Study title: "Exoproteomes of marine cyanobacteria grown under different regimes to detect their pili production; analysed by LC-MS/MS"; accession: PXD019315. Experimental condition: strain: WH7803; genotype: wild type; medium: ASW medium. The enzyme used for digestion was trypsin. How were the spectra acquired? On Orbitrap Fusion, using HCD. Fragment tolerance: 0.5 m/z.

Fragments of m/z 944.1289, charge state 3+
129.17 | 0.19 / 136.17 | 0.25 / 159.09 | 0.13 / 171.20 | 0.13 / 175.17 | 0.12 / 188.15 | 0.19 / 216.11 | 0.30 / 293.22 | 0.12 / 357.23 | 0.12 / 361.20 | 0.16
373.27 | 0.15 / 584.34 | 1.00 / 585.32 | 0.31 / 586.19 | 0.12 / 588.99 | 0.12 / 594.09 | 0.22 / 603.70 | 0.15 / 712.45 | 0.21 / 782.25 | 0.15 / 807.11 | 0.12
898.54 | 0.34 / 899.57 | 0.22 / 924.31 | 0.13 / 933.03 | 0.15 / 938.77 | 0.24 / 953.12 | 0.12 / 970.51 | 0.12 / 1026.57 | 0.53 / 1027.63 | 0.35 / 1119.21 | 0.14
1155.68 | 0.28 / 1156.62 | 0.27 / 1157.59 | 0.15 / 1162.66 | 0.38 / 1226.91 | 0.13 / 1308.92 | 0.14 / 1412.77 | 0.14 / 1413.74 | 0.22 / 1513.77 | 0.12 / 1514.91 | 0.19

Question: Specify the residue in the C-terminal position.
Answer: Arginine (R).

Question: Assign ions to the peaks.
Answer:
136.17,Y immonium
159.09,W immonium
175.17,y1
188.15,a2
216.11,b2
361.20,b3-H2O
373.27,y3
584.34,y5
585.32,y5 iso1
712.45,y6
782.25,b22³⁺ or b15²⁺
898.54,y7
899.57,y7 iso1
933.03,y17²⁺
1026.57,y9
1027.63,y9 iso1
1155.68,y10
1226.91,y23²⁺
1412.77,y13
1513.77,y14

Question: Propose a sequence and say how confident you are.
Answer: NTYESGKGEHTITSGIEGAWKPNPTR
Match confidence: 0.99

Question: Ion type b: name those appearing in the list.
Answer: b2.

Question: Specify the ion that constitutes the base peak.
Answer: The ion at m/z 584.34 is y5, corresponding to the last 5 residues (PNPTR), charge 1+.

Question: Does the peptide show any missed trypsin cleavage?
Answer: 1 found, after K7.